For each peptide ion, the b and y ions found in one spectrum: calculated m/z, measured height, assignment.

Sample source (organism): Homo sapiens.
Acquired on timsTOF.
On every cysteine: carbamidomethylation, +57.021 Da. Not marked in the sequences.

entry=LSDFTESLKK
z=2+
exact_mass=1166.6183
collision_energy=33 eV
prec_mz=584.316
m/z,rel. int.,ion
463.2187,76,b(4)+
475.3239,70,y(4)+
564.2664,28,b(5)+
604.3665,41,y(5)+
705.4141,41,y(6)+
780.3410,43,b(7)+
852.4825,93,y(7)+
967.5095,100,y(8)+
1054.5415,84,y(9)+

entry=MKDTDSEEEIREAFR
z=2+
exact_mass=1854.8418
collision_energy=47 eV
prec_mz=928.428
m/z,rel. int.,ion
260.1427,24,b(2)+
322.1874,92,y(2)+
375.1697,100,b(3)+
791.4523,61,y(6)+
807.3189,56,b(7)+
920.4948,28,y(7)+
1065.4041,24,b(9)+
1681.7374,10,b(14)+

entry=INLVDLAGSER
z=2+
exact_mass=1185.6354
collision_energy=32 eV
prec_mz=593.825
m/z,rel. int.,ion
341.2183,41,b(3)+
391.1936,20,y(3)+
440.2867,17,b(4)+
448.2150,25,y(4)+
519.2521,27,y(5)+
555.3137,12,b(5)+
632.3362,28,y(6)+
739.4349,7,b(7)+
747.3632,100,y(7)+
846.4316,28,y(8)+
959.5156,37,y(9)+
1012.5309,15,b(10)+
1073.5586,19,y(10)+

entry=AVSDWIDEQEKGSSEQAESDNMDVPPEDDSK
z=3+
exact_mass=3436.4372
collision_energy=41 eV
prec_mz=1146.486
m/z,rel. int.,ion
593.2413,67,y(5)+
672.3351,60,b(6)+
787.3469,94,y(7)+
787.3621,65,b(7)+
886.4153,52,y(8)+
995.4373,86,b(18)++
1001.4422,36,y(9)+
1246.5256,51,y(11)+
1326.0485,100,y(24)++
1326.0562,39,b(24)++